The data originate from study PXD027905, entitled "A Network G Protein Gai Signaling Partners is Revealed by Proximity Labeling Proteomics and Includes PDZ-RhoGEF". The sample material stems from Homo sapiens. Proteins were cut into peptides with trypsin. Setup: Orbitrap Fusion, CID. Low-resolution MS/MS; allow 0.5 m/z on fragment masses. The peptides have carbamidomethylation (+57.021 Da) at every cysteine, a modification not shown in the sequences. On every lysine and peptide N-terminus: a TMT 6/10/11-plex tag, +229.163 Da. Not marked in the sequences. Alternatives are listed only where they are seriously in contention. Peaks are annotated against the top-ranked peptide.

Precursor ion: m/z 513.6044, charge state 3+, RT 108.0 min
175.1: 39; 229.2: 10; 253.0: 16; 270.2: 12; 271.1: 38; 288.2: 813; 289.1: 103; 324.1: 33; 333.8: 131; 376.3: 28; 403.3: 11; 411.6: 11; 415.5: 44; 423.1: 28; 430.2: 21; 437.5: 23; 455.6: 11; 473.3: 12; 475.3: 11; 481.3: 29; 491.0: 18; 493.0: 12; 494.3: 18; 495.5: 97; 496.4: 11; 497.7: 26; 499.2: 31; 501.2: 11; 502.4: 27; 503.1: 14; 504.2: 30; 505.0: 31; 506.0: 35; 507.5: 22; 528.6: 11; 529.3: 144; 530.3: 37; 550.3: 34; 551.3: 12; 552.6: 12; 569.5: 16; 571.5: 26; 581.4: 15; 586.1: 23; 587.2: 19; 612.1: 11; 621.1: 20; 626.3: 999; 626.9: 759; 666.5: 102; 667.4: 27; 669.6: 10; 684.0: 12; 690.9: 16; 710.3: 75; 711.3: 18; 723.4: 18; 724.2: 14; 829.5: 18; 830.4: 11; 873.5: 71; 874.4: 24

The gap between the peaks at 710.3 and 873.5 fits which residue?
That is a gap of 163.2, so it matches tyrosine (Y) (residue mass 163.1).

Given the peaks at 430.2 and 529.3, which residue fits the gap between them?
The step is 99.1; valine (V) has residue mass 99.1 and matches it.

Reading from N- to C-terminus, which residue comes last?
R = arginine.

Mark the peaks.
y1 (175.1), y2 (288.2), y4 (550.3), y5 (710.3), y6 (873.5), b2 (430.2), b3 (529.3), b4 (666.5), b4^2 (333.8), b5^2 (415.5), b6^2 (495.5), b8^2 (626.3), y2-NH3 (271.1), b3+i (530.3), y4+i (551.3), b4+i (667.4), y5+i (711.3), y6+i (874.4)

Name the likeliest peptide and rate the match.
SLVHYCFDLR
Assignment confidence: 0.99
Other possibilities: none

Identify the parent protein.
Replication factor C subunit 1 (RFC1, P35251), residues 762 to 771.